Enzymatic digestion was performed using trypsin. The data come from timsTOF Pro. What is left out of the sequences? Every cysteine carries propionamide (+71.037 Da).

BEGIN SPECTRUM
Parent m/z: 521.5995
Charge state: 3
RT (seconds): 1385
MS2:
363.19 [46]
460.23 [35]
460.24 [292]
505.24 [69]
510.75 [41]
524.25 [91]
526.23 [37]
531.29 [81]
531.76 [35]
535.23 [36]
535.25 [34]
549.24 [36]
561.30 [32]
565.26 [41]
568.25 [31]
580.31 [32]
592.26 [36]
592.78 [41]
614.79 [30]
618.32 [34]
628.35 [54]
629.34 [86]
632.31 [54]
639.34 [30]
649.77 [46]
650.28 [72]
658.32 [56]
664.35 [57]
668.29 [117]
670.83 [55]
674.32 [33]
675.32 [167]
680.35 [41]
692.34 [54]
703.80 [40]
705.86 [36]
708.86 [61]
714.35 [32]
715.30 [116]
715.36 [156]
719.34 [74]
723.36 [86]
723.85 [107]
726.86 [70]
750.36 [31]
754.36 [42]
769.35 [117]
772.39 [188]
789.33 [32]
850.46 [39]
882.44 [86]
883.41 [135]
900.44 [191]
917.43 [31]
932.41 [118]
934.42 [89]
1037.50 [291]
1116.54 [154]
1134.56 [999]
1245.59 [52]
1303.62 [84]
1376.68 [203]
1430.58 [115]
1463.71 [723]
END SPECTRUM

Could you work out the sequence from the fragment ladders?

With m/z 521.5995 and charge 3+, the precursor has a neutral mass of 1561.777 Da.

The y ladder begins at 19.018 (water plus a proton) and is read from the C-terminus:
y(n) 363.19: +344.17 = an open gap
y(n) 460.24: +97.05 = P
y(n) 561.30: +101.06 = T
y(n) 618.32: +57.02 = G
y(n) 715.36: +97.04 = P
y(n) 772.39: +57.03 = G
y(n) 900.44: +128.05 = Q
y(n) 1037.50: +137.06 = H
y(n) 1134.56: +97.06 = P
y(n) 1376.68: +242.12 = tentatively E + L/I, or K + N, or N + Q, order unknown
y(n) 1463.71: +87.03 = S
MH+ exceeds the last y ion by 99.07, corresponding to V

So far the sequence reads VS{242.12}PHQGPGTP{344.17}, with masses in place of the unread parts.

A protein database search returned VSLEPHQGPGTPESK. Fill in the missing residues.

LE weighs 242.127, for the gap of 242.12.
ESK weighs 344.170, for the gap of 344.17.
The whole peptide comes to 1561.774 Da, against 1561.777 measured.

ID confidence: 0.99
Assignments: 363.19 y3 | 460.24 y4 | 510.75 y10-NH3++ | 561.30 y5 | 618.32 y6 | 632.31 y12++ | 715.36 y7 | 723.36 y14-H2O++ | 723.85 y14-NH3++ | 772.39 y8 | 882.44 y9-H2O | 883.41 y9-NH3 | 900.44 y9 | 1037.50 y10 | 1116.54 y11-H2O | 1134.56 y11 | 1245.59 y12-H2O | 1376.68 y13 | 1463.71 y14